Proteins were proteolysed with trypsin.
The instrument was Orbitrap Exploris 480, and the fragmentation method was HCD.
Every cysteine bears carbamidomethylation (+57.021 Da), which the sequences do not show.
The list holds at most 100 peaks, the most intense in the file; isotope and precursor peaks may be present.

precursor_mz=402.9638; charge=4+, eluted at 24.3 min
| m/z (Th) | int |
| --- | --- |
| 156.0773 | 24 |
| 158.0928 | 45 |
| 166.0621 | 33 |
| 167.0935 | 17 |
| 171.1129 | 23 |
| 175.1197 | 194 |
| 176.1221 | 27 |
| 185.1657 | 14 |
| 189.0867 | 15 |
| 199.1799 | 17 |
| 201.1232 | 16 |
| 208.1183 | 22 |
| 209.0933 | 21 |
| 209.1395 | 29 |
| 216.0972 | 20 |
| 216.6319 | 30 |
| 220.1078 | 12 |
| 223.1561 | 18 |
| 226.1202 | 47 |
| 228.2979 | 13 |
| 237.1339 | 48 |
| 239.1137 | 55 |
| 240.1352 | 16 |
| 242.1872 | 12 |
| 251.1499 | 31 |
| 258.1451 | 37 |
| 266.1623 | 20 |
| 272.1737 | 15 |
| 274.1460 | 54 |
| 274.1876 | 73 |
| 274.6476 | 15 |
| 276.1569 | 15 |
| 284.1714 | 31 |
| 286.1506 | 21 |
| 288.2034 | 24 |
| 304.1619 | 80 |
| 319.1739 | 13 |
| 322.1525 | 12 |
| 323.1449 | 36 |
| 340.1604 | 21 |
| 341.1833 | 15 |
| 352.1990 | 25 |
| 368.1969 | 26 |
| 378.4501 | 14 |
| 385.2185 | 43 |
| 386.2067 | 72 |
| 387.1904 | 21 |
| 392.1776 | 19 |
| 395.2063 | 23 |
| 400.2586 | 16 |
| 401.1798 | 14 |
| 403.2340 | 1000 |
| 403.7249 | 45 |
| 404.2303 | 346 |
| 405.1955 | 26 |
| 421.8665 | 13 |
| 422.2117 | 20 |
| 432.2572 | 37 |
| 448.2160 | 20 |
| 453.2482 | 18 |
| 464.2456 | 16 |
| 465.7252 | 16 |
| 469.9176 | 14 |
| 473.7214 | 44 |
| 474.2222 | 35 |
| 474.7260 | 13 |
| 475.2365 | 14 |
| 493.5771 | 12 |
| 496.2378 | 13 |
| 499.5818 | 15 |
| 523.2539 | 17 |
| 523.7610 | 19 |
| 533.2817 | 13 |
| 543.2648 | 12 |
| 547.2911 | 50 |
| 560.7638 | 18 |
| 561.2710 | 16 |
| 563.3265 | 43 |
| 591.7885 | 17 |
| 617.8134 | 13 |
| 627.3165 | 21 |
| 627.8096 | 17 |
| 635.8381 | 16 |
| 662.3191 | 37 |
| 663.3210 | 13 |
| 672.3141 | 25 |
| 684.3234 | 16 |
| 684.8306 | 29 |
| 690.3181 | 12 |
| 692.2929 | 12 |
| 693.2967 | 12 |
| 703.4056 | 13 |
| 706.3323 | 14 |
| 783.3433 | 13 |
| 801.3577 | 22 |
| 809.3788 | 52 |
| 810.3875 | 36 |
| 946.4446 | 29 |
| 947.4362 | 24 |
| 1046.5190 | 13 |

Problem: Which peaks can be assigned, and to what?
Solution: [(158.0928, "y1-NH3"), (175.1197, "y1"), (176.1221, "y1 M+1"), (208.1183, "y3-NH3++"), (216.6319, "y3++"), (242.1872, "b2"), (274.1460, "y4++"), (274.6476, "y4++ M+1"), (286.1506, "y2-H2O"), (304.1619, "y2"), (323.1449, "y5-NH3++"), (405.1955, "y6++"), (432.2572, "y3"), (473.7214, "y7++"), (474.2222, "y7++ M+1"), (474.7260, "y7++ M+2"), (523.2539, "y8++"), (547.2911, "y4"), (591.7885, "y9++"), (627.3165, "y10++"), (662.3191, "y5"), (663.3210, "y5 M+1"), (684.3234, "y11++"), (809.3788, "y6"), (810.3875, "y6 M+1"), (946.4446, "y7")]

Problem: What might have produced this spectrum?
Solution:
#1 LKNAHVHFDDKER - 99%

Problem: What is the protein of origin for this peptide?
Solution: Apolipophorins (A0A8R2AHC4), residues 3084 to 3096 (shared; other genes: 2).

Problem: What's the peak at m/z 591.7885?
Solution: m/z 591.7885: y9++, the last 9 residues (HVHFDDKER), charge 2+.

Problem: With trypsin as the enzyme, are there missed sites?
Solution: Cleavage was missed after K2 and K11, for a total of 2.

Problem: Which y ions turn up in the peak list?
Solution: y1, y2, y3, y4, y5, y6, y7, y8, y9, y10 and y11.